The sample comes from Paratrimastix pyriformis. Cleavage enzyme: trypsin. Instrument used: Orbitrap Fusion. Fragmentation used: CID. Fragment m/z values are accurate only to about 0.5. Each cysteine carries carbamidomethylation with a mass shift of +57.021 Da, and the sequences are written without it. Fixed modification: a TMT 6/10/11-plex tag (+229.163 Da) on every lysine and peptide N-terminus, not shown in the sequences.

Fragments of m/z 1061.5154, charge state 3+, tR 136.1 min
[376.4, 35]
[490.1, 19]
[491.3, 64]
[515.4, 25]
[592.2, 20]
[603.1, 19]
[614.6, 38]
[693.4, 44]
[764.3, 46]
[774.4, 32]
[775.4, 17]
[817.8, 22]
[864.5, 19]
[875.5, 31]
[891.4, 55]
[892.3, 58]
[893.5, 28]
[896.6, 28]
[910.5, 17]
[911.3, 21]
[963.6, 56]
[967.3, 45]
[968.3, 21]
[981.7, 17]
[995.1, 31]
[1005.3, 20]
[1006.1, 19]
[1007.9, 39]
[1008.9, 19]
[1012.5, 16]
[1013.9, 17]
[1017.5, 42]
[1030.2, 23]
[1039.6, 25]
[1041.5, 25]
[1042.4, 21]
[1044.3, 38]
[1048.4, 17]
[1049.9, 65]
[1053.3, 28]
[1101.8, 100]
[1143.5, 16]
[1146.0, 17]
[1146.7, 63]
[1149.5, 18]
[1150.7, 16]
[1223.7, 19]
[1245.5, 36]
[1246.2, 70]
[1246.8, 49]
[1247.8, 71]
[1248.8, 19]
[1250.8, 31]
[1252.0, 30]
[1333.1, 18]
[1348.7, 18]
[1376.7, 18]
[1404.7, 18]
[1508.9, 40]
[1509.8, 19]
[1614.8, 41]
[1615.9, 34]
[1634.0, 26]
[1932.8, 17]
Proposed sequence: SQSCQAPEMQQEWLTWAQATTDK (0.99)
Mods: only the fixed ones; Molecular formula: C131[13C]8H214N34[15N]2O45S2; Calculated mass: 3181.5214 Da; Intensity explained: 42%; Bond coverage: 13 of 22; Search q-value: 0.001; Organism: Paratrimastix pyriformis; Precursor neutral mass: 3181.524 Da; Peptide ends: one end was not made by the enzyme
Marked peaks: 376.4 (y(1)), 491.3 (y(2)), 592.2 (y(3)), 693.4 (y(4)), 764.3 (y(5)), 817.8 (b(12)^2), 891.4 (b(6)), 892.3 (y(6)), 893.5 (y(6) isotope), 910.5 (b(13)^2), 963.6 (y(7)), 967.3 (b(14)^2), 1017.5 (b(15)^2), 1101.8 (b(16)-H2O^2), 1146.0 (b(17)^2), 1146.7 (y(17)^2), 1149.5 (y(8)), 1245.5 (b(19)^2), 1250.8 (y(9)), 1348.7 (a(10)), 1376.7 (b(10)), 1932.8 (b(14))